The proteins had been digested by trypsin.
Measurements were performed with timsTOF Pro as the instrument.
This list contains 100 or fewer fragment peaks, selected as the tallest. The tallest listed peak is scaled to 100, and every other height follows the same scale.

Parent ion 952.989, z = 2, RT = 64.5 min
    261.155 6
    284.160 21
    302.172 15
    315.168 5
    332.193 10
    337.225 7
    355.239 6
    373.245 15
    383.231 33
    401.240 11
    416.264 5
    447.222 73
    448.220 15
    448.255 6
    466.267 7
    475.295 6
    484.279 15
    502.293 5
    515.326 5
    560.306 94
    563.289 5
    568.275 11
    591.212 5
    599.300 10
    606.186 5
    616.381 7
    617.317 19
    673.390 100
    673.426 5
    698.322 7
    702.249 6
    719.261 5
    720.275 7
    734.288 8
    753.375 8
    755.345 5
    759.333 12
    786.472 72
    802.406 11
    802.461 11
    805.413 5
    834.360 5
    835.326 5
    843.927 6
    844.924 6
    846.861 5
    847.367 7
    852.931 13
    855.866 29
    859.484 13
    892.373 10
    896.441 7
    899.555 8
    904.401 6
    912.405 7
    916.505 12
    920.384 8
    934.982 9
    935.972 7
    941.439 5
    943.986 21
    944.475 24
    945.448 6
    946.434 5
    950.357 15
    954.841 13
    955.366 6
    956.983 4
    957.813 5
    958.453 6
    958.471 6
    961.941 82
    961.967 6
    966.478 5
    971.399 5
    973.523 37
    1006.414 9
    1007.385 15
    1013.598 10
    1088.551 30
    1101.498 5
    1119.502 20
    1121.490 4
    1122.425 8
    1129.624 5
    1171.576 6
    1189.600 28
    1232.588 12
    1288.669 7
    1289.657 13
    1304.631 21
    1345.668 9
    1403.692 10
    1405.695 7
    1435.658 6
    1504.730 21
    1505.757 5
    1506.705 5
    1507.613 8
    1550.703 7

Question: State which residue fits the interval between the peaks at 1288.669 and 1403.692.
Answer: The distance between the peaks is 115.023, which fits the residue mass of aspartate (D), 115.027.

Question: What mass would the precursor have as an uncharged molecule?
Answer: By the relation M = (m/z − 1.00728) × 2, M is 1903.963 Da.

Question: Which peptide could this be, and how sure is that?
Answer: LSTVTDC(+57.02)DNIIILDQGK
Reliability: confident
Could also be: none in contention

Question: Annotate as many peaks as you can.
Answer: 284.16 (b3-H2O); 302.17 (b3); 315.17 (y3-NH3); 332.19 (y3); 373.25 (a4); 383.23 (b4-H2O); 401.24 (b4); 447.22 (y4); 484.28 (b5-H2O); 502.29 (b5); 560.31 (y5); 599.30 (b6-H2O); 617.32 (b6); 673.39 (y6); 759.33 (b7-H2O); 786.47 (y7); 802.41 (y14++); 843.93 (y15-H2O++); 852.93 (y15++); 892.37 (b8); 896.44 (y16++); 899.56 (y8); 943.99 (precursor-H2O++); 944.48 (precursor-NH3++); 1006.41 (b9); 1013.60 (y9); 1101.50 (b10-H2O); 1119.50 (b10); 1232.59 (b11); 1288.67 (y11); 1345.67 (b12); 1403.69 (y12); 1504.73 (y13)

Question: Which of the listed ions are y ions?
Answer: y3, y4, y5, y6, y7, y8, y9, y11, y12, y13, y14, y15 and y16.